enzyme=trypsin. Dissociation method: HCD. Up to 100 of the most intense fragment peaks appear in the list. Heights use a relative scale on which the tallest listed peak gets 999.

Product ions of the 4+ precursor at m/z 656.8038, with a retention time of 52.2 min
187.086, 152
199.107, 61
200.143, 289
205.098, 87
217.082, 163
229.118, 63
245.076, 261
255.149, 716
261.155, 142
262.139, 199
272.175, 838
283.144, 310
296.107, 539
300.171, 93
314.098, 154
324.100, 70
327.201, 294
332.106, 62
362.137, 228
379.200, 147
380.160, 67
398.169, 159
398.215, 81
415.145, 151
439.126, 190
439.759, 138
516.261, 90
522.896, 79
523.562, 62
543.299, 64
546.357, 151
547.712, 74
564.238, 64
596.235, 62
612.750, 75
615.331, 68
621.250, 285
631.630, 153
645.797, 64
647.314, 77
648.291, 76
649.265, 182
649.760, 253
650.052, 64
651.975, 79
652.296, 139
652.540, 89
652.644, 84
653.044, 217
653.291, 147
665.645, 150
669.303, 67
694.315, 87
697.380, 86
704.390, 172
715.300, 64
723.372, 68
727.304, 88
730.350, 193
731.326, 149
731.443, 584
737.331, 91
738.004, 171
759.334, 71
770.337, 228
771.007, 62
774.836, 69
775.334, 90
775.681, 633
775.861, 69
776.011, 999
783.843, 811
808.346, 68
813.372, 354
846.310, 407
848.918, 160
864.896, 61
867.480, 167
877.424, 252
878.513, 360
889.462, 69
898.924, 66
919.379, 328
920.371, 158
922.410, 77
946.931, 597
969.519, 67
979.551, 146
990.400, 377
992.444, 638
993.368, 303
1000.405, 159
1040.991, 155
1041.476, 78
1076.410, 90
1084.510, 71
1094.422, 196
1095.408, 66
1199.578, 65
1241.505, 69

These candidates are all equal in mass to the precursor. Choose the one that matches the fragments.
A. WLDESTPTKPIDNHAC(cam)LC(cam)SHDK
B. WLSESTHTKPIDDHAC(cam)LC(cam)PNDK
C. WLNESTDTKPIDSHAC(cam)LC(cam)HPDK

The answer is A.

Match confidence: 0.99
Peaks accounted for:
mz,ion
262.139,y2
759.334,y6
919.379,y7
990.400,y8
564.238,y9²⁺
1241.505,y10
621.250,y10²⁺
783.843,y13²⁺
522.896,y13³⁺
946.931,y16²⁺
631.630,y16³⁺
1040.991,y18²⁺
694.315,y18³⁺
737.331,y19³⁺
775.681,y20³⁺
813.372,y21³⁺
300.171,b2
612.750,y10-NH3²⁺
774.836,y13-H2O²⁺
775.334,y13-NH3²⁺
1041.476,b9-NH3
272.175,a2
652.296,precursor-H2O⁴⁺
652.540,precursor-NH3⁴⁺
314.098,internal DES-H2O
327.201,internal PTK
332.106,internal DES
776.011,y20³⁺ isotope